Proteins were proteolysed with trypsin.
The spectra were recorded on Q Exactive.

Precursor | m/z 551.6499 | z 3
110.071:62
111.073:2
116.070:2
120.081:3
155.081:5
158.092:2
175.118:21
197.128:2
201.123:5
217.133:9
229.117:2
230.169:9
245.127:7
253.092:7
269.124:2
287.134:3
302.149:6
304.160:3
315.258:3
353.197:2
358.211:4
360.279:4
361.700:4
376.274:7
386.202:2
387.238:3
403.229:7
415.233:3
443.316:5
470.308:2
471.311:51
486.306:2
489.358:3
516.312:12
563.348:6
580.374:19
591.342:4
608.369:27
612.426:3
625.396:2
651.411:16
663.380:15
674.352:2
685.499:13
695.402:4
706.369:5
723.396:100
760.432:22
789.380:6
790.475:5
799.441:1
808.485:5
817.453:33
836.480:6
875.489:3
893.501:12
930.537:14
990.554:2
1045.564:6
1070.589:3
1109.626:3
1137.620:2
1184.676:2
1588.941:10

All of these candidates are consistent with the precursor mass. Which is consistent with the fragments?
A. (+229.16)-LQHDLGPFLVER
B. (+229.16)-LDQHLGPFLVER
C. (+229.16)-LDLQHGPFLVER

Candidate A. Matched b and y ions per candidate: 16 for A, 13 for B and 11 for C.

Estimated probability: 99%
Assigned peaks:
m/z 110.071: H immonium
m/z 111.073: H immonium 13C
m/z 120.081: F immonium
m/z 155.081: GP internal
m/z 158.092: y1-NH3
m/z 175.118: y1
m/z 201.123: DL-CO internal
m/z 217.133: PF-CO internal
m/z 229.117: DL internal
m/z 230.169: whole tag
m/z 245.127: PF internal
m/z 253.092: HD internal
m/z 287.134: y2-NH3
m/z 302.149: GPF internal
m/z 304.160: y2
m/z 315.258: a1
m/z 353.197: b4-H2O^2+
m/z 358.211: PFL internal
m/z 386.202: y3-NH3
m/z 403.229: y3
m/z 415.233: LGPF internal
m/z 443.316: a2
m/z 471.311: b2
m/z 516.312: y4
m/z 580.374: a3
m/z 591.342: b3-NH3
m/z 608.369: b3
m/z 663.380: y5
m/z 695.402: a4
m/z 706.369: b4-NH3
m/z 723.396: b4
m/z 760.432: y6
m/z 799.441: y7-H2O
m/z 808.485: a5
m/z 817.453: y7
m/z 836.480: b5
m/z 875.489: b6-H2O
m/z 893.501: b6
m/z 930.537: y8
m/z 990.554: b7
m/z 1045.564: y9
m/z 1109.626: a8
m/z 1137.620: b8